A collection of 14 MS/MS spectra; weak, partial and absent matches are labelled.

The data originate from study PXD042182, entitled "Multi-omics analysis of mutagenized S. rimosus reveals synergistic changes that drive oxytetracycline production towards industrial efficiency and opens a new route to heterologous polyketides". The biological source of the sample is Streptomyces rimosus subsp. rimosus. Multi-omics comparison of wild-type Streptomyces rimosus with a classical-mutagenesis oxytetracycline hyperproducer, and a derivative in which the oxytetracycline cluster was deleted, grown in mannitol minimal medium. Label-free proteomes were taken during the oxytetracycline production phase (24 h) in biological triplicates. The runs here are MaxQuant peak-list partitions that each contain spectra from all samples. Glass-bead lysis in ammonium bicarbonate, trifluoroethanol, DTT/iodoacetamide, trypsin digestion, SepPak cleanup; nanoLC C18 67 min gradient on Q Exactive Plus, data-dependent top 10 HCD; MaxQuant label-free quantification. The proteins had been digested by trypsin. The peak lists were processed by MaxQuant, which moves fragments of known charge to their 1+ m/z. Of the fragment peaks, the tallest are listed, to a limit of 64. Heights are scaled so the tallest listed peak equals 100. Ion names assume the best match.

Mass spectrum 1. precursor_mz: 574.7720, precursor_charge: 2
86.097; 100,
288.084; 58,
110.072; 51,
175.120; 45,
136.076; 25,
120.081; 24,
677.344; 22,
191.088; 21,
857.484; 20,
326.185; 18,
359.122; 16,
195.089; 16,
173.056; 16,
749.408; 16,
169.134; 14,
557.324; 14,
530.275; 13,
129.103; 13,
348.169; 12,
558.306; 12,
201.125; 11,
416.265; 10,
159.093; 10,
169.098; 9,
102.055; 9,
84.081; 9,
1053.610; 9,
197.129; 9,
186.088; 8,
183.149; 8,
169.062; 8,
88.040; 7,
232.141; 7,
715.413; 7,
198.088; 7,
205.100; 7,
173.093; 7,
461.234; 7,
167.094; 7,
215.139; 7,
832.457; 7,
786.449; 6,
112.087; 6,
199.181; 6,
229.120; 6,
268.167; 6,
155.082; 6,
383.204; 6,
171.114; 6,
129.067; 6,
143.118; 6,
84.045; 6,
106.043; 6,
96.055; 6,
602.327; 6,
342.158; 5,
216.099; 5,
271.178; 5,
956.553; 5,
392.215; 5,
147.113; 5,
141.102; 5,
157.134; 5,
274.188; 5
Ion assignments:
imm. L/I 86.097
a1+ 88.040
imm. H 110.072
imm. F 120.081
GH-CO internal 167.094
y2-H2O+ 171.114
b2+ 173.056
GH internal 195.089
FG internal 205.100
b3+ 288.084
y3+ 326.185
FGH internal 342.158
b4+ 359.122
y4+ 383.204
y5+ 530.275
y6+ 677.344
Putative peptide: DGDALFFGHGL
Certainty: firm, 99%

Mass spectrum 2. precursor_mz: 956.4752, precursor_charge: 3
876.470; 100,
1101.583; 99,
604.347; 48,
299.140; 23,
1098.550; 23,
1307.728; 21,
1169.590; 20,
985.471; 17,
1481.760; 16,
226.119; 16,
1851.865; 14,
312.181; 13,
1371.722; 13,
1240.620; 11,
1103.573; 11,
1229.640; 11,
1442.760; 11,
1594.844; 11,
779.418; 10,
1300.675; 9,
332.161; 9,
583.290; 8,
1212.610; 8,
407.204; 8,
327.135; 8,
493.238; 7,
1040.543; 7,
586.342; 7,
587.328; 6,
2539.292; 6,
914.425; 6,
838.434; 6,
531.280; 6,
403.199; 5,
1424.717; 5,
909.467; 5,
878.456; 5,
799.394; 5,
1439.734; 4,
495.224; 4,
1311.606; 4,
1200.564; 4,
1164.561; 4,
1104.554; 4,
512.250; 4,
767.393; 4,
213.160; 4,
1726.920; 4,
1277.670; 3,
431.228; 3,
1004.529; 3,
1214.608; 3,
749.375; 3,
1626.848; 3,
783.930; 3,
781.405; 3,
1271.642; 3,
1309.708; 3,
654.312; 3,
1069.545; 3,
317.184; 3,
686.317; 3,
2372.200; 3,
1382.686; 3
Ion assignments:
QP internal 226.119
a2+ 299.140
y2+ 312.181
b2+ 327.135
YPA internal 332.161
PAYA internal 403.199
b4+ 495.224
y5+ 583.290
y7+ 779.418
y8+ 876.470
y9+ 1004.529
y21++ 1069.545
y10+ 1101.583
y11-NH3+ 1212.610
y11+ 1229.640
y12+ 1300.675
b12+ 1311.606
y13+ 1371.722
y14+ 1442.760
y23+ 2372.200
Putative peptide: YYPAYAGPELDALAAAQPQPPVAAEHR with an M+1 precursor
Certainty: firm, 99%

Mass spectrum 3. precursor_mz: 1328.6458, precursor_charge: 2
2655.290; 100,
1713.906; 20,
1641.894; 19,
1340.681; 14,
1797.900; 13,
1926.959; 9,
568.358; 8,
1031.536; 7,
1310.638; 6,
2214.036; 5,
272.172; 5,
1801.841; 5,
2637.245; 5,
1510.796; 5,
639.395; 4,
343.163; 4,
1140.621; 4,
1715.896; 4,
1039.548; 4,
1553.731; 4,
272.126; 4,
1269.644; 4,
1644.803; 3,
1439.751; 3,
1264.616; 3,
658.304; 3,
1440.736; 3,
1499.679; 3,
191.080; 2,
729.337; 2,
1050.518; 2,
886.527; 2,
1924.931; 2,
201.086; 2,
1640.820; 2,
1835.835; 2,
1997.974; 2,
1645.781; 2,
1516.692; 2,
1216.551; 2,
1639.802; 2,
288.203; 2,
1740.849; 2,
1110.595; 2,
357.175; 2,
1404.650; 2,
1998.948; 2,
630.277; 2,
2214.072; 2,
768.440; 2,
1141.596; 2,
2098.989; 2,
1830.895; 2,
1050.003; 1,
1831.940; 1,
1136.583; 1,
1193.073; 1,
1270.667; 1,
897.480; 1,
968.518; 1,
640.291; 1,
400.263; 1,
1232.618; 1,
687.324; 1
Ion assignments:
b2+ 201.086
b3+ 272.126
y2+ 272.172
b4+ 343.163
AAVD internal 357.175
y3+ 400.263
y5+ 568.358
y6+ 639.395
b7-H2O+ 640.291
b7+ 658.304
b8+ 729.337
y7+ 768.440
y8+ 897.480
y9+ 968.518
y10+ 1039.548
y21++ 1050.003
y11+ 1140.621
b13+ 1216.551
y12+ 1269.644
y13+ 1340.681
y14+ 1439.751
y15+ 1510.796
y16+ 1639.802
y17+ 1740.849
y18+ 1797.900
y19+ 1926.959
y20+ 1997.974
y21+ 2098.989
y22+ 2214.036
parent+ 2655.290
Putative peptide: AEAAVDTAEGTEAVAETAAEEAPAKPR with an M+1 precursor
Certainty: firm, 99%

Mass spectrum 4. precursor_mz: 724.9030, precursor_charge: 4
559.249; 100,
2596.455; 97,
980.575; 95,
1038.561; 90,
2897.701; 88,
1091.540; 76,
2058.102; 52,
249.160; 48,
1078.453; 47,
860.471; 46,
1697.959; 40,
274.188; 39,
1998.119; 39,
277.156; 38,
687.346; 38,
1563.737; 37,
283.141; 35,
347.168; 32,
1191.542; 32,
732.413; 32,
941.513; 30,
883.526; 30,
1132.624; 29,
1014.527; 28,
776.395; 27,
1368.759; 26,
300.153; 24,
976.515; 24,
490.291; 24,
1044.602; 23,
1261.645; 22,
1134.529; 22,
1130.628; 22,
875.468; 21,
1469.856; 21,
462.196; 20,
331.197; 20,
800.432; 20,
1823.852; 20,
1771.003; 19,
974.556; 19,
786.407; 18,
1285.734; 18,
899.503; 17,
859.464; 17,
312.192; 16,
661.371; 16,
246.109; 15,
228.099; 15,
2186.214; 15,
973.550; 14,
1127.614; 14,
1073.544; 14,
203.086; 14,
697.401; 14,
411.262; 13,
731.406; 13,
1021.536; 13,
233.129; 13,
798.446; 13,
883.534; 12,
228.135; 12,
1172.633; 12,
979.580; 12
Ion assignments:
b3-H2O+ 283.141
PTL internal 312.192
y3+ 347.168
PTLV internal 411.262
y4+ 462.196
y5+ 559.249
y6+ 687.346
y14-H2O++ 732.413
y7+ 786.407
y15++ 798.446
y8+ 899.503
y9+ 1014.527
y10+ 1127.614
y13+ 1368.759
b19+ 1998.119
y19+ 2058.102
y20+ 2186.214
y24+ 2596.455
Putative peptide: DGKPTLVKPEHVNLGLAIDLVKPN(+0.98)GDR
Certainty: firm, 98%

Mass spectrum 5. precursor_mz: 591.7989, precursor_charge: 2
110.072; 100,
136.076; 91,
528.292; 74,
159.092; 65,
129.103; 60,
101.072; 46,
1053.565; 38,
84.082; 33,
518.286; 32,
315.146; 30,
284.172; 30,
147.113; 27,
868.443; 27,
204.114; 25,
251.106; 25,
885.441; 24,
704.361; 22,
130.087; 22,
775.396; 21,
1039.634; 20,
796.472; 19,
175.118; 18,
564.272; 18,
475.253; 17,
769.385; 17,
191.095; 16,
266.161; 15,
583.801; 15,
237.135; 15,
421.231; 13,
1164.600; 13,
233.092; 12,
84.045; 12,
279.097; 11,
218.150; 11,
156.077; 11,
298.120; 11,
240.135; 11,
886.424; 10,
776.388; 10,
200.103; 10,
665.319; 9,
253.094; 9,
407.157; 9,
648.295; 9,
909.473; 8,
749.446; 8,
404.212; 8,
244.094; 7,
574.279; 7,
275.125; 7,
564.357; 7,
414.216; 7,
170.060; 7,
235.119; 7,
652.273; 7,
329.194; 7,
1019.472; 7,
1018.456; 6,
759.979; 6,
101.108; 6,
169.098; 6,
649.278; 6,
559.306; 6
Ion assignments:
imm. Q-NH3 84.045
imm. K-NH3 84.082
imm. Q 101.072
imm. K 101.108
imm. H 110.072
y1-H2O+ 129.103
y1-NH3+ 130.087
y1+ 147.113
imm. W 159.092
y2-H2O+ 266.161
y2+ 284.172
b2-NH3+ 298.120
b2+ 315.146
b3+ 414.216
y3+ 421.231
y4+ 518.286
b5-NH3+ 648.295
b5+ 665.319
y6+ 769.385
y7+ 868.443
b8-NH3+ 1019.472
Putative peptide: WQVHNPHHK
Certainty: firm, 99%

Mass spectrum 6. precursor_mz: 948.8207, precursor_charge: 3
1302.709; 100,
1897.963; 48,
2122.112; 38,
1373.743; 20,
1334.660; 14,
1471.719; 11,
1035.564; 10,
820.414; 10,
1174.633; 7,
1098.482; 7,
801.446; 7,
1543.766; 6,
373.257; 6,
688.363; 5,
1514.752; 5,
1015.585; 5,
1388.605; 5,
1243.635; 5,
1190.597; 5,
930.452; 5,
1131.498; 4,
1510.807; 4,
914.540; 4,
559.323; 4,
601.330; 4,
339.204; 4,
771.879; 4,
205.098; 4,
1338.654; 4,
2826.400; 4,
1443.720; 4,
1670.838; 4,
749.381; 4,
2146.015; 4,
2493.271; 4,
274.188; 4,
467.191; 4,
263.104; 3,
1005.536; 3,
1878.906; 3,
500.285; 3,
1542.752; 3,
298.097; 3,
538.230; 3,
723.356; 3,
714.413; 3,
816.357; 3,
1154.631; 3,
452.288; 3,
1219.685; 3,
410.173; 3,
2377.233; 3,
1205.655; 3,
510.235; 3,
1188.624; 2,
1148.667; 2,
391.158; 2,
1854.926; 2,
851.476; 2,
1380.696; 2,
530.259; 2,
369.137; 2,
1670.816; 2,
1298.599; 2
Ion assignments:
b2+ 205.098
FD internal 263.104
y2+ 274.188
C(+57.02)H internal 298.097
PVAA internal 339.204
C(+57.02)HA internal 369.137
y3+ 373.257
FFD internal 410.173
PVAAI internal 452.288
b4+ 467.191
a5+ 510.235
b5+ 538.230
y5+ 559.323
y6+ 688.363
b7+ 723.356
b15++ 771.879
y7+ 801.446
b8+ 820.414
y8+ 914.540
y9+ 1015.585
b12+ 1174.633
y10-NH3+ 1188.624
y10+ 1205.655
y11+ 1302.709
b13+ 1334.660
y12+ 1373.743
a14+ 1443.720
b14+ 1471.719
y13+ 1510.807
a15+ 1514.752
b15+ 1542.752
y14+ 1670.838
y16+ 1854.926
y19+ 2122.112
y23+ 2493.271
Putative peptide: GFFDAGKPVAAIC(+57.02)HAPW(+3.99)TLIEADVVR
Certainty: good, 90%

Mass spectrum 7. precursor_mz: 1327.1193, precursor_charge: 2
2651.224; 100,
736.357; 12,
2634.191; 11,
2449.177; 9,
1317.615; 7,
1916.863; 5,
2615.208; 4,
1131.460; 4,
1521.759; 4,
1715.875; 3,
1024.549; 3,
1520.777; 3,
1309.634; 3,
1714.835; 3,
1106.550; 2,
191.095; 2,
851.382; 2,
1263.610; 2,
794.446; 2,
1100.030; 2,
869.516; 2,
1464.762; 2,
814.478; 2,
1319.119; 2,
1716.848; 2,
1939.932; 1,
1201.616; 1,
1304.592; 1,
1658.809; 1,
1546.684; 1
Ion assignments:
y7+ 736.357
y8+ 851.382
y11+ 1106.550
b11+ 1131.460
y12-H2O+ 1201.616
parent-NH3++ 1317.615
y15+ 1520.777
y17+ 1714.835
y24+ 2449.177
parent+ 2651.224
Putative peptide: SDNHSTASHGHGPFIAAIDQGTTSSR with an M+2 precursor
Certainty: tentative, 60%
Competing matches: another sequence or form (tentative, 40%)

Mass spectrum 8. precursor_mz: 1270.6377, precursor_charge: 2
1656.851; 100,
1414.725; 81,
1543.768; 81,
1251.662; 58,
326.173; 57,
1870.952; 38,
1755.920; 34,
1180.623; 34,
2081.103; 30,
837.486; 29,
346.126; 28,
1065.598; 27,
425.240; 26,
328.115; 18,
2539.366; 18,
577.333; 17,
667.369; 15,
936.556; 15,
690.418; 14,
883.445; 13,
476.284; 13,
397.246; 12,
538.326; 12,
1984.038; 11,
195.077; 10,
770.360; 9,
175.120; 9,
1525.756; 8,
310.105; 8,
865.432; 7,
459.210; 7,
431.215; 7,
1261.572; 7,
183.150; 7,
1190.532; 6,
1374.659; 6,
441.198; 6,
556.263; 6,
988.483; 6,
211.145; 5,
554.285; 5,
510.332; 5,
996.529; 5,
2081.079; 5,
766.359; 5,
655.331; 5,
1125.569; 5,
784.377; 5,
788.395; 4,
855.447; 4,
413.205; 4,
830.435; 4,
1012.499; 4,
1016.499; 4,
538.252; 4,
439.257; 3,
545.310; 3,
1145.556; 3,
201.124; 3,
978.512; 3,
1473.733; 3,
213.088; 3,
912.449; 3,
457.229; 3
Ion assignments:
y1+ 175.120
LP-CO internal 183.150
LP internal 211.145
b2-H2O+ 213.088
DLP internal 326.173
b3-H2O+ 328.115
b3+ 346.126
PLDV internal 425.240
a4+ 431.215
DLPL internal 439.257
b4-H2O+ 441.198
DVLE internal 457.229
b4+ 459.210
y4+ 476.284
b5-H2O+ 538.252
PLDVL internal 538.326
b5+ 556.263
y5+ 577.333
PLDVLE internal 667.369
y6+ 690.418
b7-H2O+ 766.359
b7+ 784.377
y7+ 837.486
a8+ 855.447
b8-H2O+ 865.432
b8+ 883.445
y8+ 936.556
b9-H2O+ 978.512
b9+ 996.529
y9+ 1065.598
b10+ 1125.569
y10+ 1180.623
y11+ 1251.662
y12+ 1414.725
y13-H2O+ 1525.756
y13+ 1543.768
y14+ 1656.851
y15+ 1755.920
y16+ 1870.952
y17+ 1984.038
y18+ 2081.079
Putative peptide: ETDLPLDVLEYADEVFLTSTLR with an M+1 precursor
Certainty: good, 90%

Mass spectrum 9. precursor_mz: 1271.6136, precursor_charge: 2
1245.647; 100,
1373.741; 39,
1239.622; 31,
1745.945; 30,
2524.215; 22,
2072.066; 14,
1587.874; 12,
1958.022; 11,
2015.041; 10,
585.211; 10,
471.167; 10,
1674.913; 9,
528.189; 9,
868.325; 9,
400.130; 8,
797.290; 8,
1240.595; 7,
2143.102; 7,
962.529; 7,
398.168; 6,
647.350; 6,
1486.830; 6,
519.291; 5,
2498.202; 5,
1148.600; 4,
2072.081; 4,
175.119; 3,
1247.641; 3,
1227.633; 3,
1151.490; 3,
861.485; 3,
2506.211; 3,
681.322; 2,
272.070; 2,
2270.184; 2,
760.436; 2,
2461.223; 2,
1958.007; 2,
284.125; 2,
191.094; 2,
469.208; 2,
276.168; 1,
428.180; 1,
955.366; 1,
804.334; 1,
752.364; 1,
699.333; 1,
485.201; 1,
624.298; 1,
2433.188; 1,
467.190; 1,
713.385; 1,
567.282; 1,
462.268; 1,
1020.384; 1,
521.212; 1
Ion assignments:
y1+ 175.119
b3+ 272.070
y2+ 276.168
PDA internal 284.125
b4+ 400.130
y4+ 462.268
b5+ 471.167
y5+ 519.291
b6+ 528.189
b7+ 585.211
y6+ 647.350
y7+ 760.436
b9+ 797.290
y8+ 861.485
b10+ 868.325
b11+ 955.366
y9+ 962.529
y11+ 1148.600
b13-H2O+ 1151.490
y12-H2O+ 1227.633
y12+ 1245.647
y13+ 1373.741
y14+ 1486.830
y15+ 1587.874
y16+ 1674.913
y17+ 1745.945
y19+ 1958.022
y20+ 2015.041
y21+ 2072.066
y22+ 2143.102
Putative peptide: C(+39.99)GAQAGGPDASTIKPGETTIQGSVTR
Certainty: fair, 70%
Competing matches: another sequence or form (speculative, 30%)

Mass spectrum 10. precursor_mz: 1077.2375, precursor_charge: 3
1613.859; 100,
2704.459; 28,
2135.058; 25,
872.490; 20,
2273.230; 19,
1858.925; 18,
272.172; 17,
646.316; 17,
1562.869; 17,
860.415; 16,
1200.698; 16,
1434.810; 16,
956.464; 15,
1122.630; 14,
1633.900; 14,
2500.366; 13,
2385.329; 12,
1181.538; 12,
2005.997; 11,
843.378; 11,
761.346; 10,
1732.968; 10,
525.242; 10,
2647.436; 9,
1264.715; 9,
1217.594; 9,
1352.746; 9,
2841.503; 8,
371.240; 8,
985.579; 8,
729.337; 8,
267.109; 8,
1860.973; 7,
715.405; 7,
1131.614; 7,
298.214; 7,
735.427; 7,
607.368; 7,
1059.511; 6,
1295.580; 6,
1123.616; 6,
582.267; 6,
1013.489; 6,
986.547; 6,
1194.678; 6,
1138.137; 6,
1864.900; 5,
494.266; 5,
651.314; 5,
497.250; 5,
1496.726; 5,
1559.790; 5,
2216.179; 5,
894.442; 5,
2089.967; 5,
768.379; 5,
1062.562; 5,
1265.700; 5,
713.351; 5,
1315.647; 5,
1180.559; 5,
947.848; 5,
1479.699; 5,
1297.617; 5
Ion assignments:
y2+ 272.172
y3+ 371.240
a6+ 497.250
b6+ 525.242
b7+ 582.267
y5+ 607.368
b15++ 713.351
b8+ 729.337
y6+ 735.427
b9+ 843.378
y7+ 872.490
b10+ 956.464
y8+ 985.579
y20-NH3++ 986.547
b11+ 1013.489
y9+ 1122.630
y11+ 1264.715
y27++ 1352.746
y13+ 1434.810
b16-NH3+ 1479.699
b16+ 1496.726
y15+ 1562.869
y16+ 1633.900
y17+ 1732.968
y22+ 2216.179
y23+ 2273.230
y25+ 2500.366
y26+ 2647.436
y27+ 2704.459
y28+ 2841.503
Putative peptide: TASGAHGFNIGLNQGAVAGAGIAAHLHQHVVPR with an M+1 precursor
Certainty: firm, 99%

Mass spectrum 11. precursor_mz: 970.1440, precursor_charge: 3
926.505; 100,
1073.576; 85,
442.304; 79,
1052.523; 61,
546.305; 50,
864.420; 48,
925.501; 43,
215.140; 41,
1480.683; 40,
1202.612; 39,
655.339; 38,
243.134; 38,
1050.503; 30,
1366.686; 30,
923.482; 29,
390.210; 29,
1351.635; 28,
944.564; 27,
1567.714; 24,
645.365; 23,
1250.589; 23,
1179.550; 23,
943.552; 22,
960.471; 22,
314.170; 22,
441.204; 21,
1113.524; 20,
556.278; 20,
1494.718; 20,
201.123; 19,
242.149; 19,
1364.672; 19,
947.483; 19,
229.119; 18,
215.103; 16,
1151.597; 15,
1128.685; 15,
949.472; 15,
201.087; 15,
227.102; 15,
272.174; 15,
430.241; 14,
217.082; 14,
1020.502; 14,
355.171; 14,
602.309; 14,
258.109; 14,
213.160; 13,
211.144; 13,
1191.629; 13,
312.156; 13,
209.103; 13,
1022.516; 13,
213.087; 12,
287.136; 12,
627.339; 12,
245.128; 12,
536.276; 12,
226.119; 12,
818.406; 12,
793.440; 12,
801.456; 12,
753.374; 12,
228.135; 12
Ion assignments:
b3+ 242.149
y2-NH3+ 245.128
y4+ 390.210
y6+ 546.305
b7+ 556.278
y7+ 645.365
b8+ 655.339
y9+ 923.482
y10+ 1052.523
y11+ 1151.597
Putative peptide: AVAGEAGVPFYSISGSDFVEMFVGVGASR with an M+2 precursor
Certainty: good, 90%

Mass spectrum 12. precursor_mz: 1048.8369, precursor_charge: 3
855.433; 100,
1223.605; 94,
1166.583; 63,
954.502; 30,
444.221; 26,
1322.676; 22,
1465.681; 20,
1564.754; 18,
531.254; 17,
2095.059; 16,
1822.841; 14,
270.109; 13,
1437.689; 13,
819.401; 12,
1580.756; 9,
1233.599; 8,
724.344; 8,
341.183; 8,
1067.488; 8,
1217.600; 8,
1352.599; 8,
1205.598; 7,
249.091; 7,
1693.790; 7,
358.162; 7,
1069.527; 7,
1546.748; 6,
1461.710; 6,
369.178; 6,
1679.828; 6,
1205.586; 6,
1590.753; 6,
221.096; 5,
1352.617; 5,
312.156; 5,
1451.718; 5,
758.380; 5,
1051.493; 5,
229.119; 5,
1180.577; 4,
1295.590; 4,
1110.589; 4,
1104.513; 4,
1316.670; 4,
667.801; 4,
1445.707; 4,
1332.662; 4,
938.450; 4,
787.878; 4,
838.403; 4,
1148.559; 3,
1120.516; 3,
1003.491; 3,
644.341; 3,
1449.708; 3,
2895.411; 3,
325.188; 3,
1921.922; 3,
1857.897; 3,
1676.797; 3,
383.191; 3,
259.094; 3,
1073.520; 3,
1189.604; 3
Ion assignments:
b4+ 444.221
y15++ 855.433
y12-NH3+ 1352.617
y14-NH3+ 1564.754
b15+ 1676.797
y17-H2O+ 1921.922
Putative peptide: TRGETPEGMVFTQ(+0.98)QLVDKFASVVDSDMR
Certainty: speculative, 15%
Competing matches: TRGETPEGMVFTQQ(+0.98)LVDKFASVVDSDMR (speculative, 10%); TRGETPEGMVFTQQLVDKFASVVDSDMR with an M+1 precursor (speculative, 5%); EWSDYFTRAAMPALRIPDFNMSSVSPGV (speculative, 5%); another sequence or form (fair, 65%)

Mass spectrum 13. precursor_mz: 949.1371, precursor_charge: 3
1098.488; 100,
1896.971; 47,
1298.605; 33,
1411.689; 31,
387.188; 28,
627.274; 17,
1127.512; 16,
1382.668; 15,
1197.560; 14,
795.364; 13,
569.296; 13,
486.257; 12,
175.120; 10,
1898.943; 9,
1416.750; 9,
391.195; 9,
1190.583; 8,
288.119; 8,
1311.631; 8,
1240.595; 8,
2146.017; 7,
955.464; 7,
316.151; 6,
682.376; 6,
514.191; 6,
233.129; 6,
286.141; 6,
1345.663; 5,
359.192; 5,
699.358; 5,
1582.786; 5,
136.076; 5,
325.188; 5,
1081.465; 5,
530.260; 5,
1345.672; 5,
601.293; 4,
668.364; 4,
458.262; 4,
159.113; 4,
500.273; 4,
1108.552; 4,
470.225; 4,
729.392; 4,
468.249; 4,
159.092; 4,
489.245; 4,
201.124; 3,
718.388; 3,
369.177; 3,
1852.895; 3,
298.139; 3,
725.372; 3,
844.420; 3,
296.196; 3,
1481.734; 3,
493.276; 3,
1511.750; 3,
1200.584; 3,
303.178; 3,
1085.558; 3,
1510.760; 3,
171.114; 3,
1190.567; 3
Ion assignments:
y1+ 175.120
LGD internal 286.141
y2+ 303.178
PVQ internal 325.188
LGDT internal 387.188
y4+ 489.245
PAPVQ internal 493.276
b5+ 514.191
b6+ 627.274
y6+ 725.372
b8+ 795.364
y8+ 955.464
y10+ 1127.512
b12+ 1190.583
y11+ 1240.595
y12+ 1311.631
y13+ 1382.668
y14+ 1481.734
y15+ 1582.786
Putative peptide: HGGMMIPAPVQAATVAALGDTEHVGEQR with an M+2 precursor
Certainty: firm, 99%

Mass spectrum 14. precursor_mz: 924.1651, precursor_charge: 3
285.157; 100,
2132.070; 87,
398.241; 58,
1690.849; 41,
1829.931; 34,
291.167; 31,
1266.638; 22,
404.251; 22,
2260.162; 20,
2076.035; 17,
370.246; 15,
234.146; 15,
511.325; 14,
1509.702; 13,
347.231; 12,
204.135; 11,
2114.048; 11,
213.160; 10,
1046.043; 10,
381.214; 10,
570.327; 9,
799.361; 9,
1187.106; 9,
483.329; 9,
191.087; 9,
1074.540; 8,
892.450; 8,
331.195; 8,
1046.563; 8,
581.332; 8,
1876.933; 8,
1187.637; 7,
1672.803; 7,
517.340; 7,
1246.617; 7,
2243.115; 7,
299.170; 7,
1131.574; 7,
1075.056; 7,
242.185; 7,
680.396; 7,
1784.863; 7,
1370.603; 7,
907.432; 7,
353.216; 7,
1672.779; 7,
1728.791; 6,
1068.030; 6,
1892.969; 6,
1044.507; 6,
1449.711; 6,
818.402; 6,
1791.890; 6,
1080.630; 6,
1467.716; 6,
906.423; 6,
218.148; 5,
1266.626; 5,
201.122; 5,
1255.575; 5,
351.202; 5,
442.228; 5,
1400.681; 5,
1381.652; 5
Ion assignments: nothing assigned
Putative peptide: unknown